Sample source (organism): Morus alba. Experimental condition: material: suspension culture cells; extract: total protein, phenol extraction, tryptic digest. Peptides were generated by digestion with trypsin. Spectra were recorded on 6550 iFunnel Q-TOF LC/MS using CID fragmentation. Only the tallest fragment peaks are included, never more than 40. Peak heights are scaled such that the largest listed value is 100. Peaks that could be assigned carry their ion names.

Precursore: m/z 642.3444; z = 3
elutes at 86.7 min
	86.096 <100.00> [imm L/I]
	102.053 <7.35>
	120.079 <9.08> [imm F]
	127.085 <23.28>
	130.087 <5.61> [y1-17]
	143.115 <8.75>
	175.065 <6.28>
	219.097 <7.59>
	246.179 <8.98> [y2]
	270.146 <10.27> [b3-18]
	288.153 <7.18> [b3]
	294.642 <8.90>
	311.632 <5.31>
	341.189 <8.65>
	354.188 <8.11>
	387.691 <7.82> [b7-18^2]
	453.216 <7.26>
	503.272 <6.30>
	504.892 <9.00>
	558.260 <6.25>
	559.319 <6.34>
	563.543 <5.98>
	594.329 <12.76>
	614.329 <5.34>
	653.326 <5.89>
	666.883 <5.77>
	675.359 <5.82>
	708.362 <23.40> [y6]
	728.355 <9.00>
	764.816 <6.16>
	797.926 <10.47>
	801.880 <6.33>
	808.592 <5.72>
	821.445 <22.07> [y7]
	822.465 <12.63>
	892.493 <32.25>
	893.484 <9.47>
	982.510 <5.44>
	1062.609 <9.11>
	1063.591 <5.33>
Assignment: SSIFDAK[+43.0058]AGIALNSNFVK [long shot]